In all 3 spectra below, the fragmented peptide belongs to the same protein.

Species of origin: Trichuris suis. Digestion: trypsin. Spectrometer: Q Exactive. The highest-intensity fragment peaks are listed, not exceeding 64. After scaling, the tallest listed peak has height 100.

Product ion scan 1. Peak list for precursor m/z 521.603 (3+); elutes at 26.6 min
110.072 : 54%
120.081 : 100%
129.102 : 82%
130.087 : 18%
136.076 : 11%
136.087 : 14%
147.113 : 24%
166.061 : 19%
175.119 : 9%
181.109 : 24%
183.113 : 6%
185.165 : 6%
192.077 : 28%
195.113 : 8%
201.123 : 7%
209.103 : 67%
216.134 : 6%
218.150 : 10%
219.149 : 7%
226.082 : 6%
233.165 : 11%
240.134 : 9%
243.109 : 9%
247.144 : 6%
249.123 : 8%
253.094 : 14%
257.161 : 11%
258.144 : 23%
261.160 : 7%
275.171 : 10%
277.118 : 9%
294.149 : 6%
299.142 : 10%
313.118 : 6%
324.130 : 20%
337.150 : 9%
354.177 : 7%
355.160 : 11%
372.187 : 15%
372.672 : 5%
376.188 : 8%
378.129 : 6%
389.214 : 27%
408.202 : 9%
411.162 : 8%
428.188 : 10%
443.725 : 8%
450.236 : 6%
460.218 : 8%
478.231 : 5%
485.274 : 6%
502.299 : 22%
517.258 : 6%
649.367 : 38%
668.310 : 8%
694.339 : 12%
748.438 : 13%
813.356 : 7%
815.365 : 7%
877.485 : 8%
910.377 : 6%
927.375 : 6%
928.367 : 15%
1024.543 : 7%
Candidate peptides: {"AHDSKFEVFLNQK": "99%"}
Peak identities:
110.072 : 54% (immonium H)
120.081 : 100% (immonium F)
129.102 : 82% (y1-18)
130.087 : 18% (y1-17)
136.076 : 11% (?)
136.087 : 14% (?)
147.113 : 24% (y1)
166.061 : 19% (?)
175.119 : 9% (?)
181.109 : 24% (a2)
183.113 : 6% (?)
185.165 : 6% (?)
192.077 : 28% (?)
195.113 : 8% (y3^2)
201.123 : 7% (?)
209.103 : 67% (b2)
216.134 : 6% (int. SK)
218.150 : 10% (?)
219.149 : 7% (int. VF-28)
226.082 : 6% (?)
233.165 : 11% (int. FL-28)
240.134 : 9% (?)
243.109 : 9% (int. NQ)
247.144 : 6% (int. VF)
249.123 : 8% (int. FE-28)
253.094 : 14% (int. HD)
257.161 : 11% (y2-18)
258.144 : 23% (y2-17)
261.160 : 7% (int. FL)
275.171 : 10% (y2)
277.118 : 9% (int. FE)
294.149 : 6% (?)
299.142 : 10% (?)
313.118 : 6% (?)
324.130 : 20% (b3)
337.150 : 9% (?)
354.177 : 7% (?)
355.160 : 11% (?)
372.187 : 15% (y3-17)
372.672 : 5% (?)
376.188 : 8% (int. FEV)
378.129 : 6% (?)
389.214 : 27% (y3)
408.202 : 9% (?)
411.162 : 8% (b4)
428.188 : 10% (?)
443.725 : 8% (?)
450.236 : 6% (?)
460.218 : 8% (?)
478.231 : 5% (int. DSKF)
485.274 : 6% (y4-17)
502.299 : 22% (y4)
517.258 : 6% (?)
649.367 : 38% (y5)
668.310 : 8% (b6-18)
694.339 : 12% (?)
748.438 : 13% (y6)
813.356 : 7% (?)
815.365 : 7% (b7)
877.485 : 8% (y7)
910.377 : 6% (?)
927.375 : 6% (?)
928.367 : 15% (?)
1024.543 : 7% (y8)

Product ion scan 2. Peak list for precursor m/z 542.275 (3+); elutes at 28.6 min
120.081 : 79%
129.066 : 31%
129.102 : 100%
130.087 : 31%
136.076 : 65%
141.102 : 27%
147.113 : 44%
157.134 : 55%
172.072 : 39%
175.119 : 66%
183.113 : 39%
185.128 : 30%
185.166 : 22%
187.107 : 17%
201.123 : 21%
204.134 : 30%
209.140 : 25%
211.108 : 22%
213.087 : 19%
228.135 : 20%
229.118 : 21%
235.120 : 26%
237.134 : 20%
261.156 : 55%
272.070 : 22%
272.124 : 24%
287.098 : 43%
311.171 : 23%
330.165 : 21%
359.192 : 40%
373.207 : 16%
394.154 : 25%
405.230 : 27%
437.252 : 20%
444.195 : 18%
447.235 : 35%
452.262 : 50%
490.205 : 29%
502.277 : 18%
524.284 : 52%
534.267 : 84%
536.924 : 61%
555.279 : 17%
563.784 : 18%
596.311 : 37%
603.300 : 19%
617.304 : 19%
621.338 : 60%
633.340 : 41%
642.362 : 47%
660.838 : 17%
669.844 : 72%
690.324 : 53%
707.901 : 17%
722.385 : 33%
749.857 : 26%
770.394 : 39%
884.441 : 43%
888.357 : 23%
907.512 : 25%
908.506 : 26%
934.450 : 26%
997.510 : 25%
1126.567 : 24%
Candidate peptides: {"INGDVELNHVSWGGK": "99%"}
Peak identities:
120.081 : 79% (?)
129.066 : 31% (?)
129.102 : 100% (y1-18)
130.087 : 31% (y1-17)
136.076 : 65% (?)
141.102 : 27% (?)
147.113 : 44% (y1)
157.134 : 55% (?)
172.072 : 39% (?)
175.119 : 66% (?)
183.113 : 39% (?)
185.128 : 30% (?)
185.166 : 22% (?)
187.107 : 17% (y2-17)
201.123 : 21% (?)
204.134 : 30% (y2)
209.140 : 25% (?)
211.108 : 22% (b2-17)
213.087 : 19% (?)
228.135 : 20% (b2)
229.118 : 21% (?)
235.120 : 26% (?)
237.134 : 20% (?)
261.156 : 55% (y3)
272.070 : 22% (?)
272.124 : 24% (int. GDV)
287.098 : 43% (int. NGD)
311.171 : 23% (?)
330.165 : 21% (?)
359.192 : 40% (?)
373.207 : 16% (?)
394.154 : 25% (?)
405.230 : 27% (?)
437.252 : 20% (?)
444.195 : 18% (?)
447.235 : 35% (y4)
452.262 : 50% (?)
490.205 : 29% (?)
502.277 : 18% (?)
524.284 : 52% (?)
534.267 : 84% (y5)
536.924 : 61% (?)
555.279 : 17% (y10-17^2)
563.784 : 18% (y10^2)
596.311 : 37% (?)
603.300 : 19% (?)
617.304 : 19% (?)
621.338 : 60% (?)
633.340 : 41% (y6)
642.362 : 47% (?)
660.838 : 17% (?)
669.844 : 72% (?)
690.324 : 53% (?)
707.901 : 17% (?)
722.385 : 33% (?)
749.857 : 26% (?)
770.394 : 39% (y7)
884.441 : 43% (y8)
888.357 : 23% (?)
907.512 : 25% (?)
908.506 : 26% (?)
934.450 : 26% (?)
997.510 : 25% (?)
1126.567 : 24% (y10)

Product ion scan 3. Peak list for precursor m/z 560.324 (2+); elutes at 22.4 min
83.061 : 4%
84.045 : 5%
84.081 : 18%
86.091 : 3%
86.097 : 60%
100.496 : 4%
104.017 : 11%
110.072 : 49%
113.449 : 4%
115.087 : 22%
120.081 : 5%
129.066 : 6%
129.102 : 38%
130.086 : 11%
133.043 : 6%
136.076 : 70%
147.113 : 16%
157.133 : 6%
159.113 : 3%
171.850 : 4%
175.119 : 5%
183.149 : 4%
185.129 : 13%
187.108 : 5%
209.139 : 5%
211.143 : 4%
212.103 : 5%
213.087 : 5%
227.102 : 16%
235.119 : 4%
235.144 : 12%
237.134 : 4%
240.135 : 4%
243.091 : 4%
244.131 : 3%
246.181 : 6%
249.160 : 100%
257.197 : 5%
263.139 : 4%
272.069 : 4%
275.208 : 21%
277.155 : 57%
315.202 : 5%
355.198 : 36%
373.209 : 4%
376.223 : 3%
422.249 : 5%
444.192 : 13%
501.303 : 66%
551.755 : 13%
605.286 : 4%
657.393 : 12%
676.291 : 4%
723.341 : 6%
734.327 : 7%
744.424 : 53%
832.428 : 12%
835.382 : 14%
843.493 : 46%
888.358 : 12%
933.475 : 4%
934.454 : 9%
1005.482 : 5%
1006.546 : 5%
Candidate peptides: {"LYVSGVPEKK": "99%"}
Peak identities:
83.061 : 4% (?)
84.045 : 5% (immonium E-18)
84.081 : 18% (immonium K-17)
86.091 : 3% (?)
86.097 : 60% (immonium L/I)
100.496 : 4% (?)
104.017 : 11% (?)
110.072 : 49% (?)
113.449 : 4% (?)
115.087 : 22% (?)
120.081 : 5% (?)
129.066 : 6% (?)
129.102 : 38% (y1-18)
130.086 : 11% (y1-17)
133.043 : 6% (?)
136.076 : 70% (immonium Y)
147.113 : 16% (y1)
157.133 : 6% (?)
159.113 : 3% (int. VS-28)
171.850 : 4% (?)
175.119 : 5% (?)
183.149 : 4% (?)
185.129 : 13% (?)
187.108 : 5% (int. VS)
209.139 : 5% (?)
211.143 : 4% (?)
212.103 : 5% (?)
213.087 : 5% (?)
227.102 : 16% (int. PE)
235.119 : 4% (?)
235.144 : 12% (int. YV-28)
237.134 : 4% (?)
240.135 : 4% (?)
243.091 : 4% (?)
244.131 : 3% (int. VSG)
246.181 : 6% (?)
249.160 : 100% (a2)
257.197 : 5% (y2-18)
263.139 : 4% (int. YV)
272.069 : 4% (?)
275.208 : 21% (y2)
277.155 : 57% (b2)
315.202 : 5% (?)
355.198 : 36% (int. PEK)
373.209 : 4% (?)
376.223 : 3% (b3)
422.249 : 5% (y8^2)
444.192 : 13% (?)
501.303 : 66% (y4)
551.755 : 13% (?)
605.286 : 4% (?)
657.393 : 12% (y6)
676.291 : 4% (?)
723.341 : 6% (?)
734.327 : 7% (?)
744.424 : 53% (y7)
832.428 : 12% (?)
835.382 : 14% (?)
843.493 : 46% (y8)
888.358 : 12% (?)
933.475 : 4% (?)
934.454 : 9% (?)
1005.482 : 5% (?)
1006.546 : 5% (?)

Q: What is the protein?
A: Galectin (M513_04814, A0A085MAM6).

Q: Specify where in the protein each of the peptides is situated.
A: AHDSKFEVFLNQK (100-112), INGDVELNHVSWGGK (131-145), LYVSGVPEKK (191-200).

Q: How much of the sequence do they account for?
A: Out of 307 residues, 38; that is 12%.